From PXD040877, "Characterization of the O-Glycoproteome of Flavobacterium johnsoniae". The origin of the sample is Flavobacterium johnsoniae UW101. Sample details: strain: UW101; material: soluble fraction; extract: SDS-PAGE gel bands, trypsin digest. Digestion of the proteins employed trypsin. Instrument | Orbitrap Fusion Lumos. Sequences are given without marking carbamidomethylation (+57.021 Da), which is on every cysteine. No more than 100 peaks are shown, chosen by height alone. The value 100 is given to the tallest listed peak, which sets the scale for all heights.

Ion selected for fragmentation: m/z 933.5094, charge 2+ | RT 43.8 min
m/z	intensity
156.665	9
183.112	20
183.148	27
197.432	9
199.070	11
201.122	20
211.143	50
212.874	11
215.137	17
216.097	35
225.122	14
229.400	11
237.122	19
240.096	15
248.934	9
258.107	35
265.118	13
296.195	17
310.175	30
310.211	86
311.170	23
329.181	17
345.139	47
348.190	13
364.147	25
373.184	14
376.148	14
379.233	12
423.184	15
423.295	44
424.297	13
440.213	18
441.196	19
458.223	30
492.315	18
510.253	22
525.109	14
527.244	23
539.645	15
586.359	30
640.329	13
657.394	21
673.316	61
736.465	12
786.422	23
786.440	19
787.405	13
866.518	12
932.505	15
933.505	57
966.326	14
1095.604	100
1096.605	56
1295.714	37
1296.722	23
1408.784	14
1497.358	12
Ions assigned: 310.175 = y(2) +YK, 510.253 = y(4) +AE, 673.316 = y(5) +Y, 1095.604 = y(9), 1295.714 = y(11) +SI, 201.122 = b(2) +LS, 329.181 = b(3) +Q, 458.223 = b(4) +E, 183.112 = b(2)-H2O, 311.170 = b(3)-H2O, 440.213 = b(4)-H2O, 441.196 = b(4)-NH3, 640.329 = b(6)-H2O, 310.211 = int PIV, 345.139 = int SQE, 348.190 = int IYA, 364.147 = int YAE, 423.295 = int IPIV, 586.359 = int PIVIY, 657.394 = int PIVIYA, 424.297 = int IPIV isotope, 1096.605 = y(9) isotope, 1296.722 = y(11) isotope
Best hit: LSQELSIPIVIYAEYK 0.99
Monoisotopic mass: 1865.0186 Da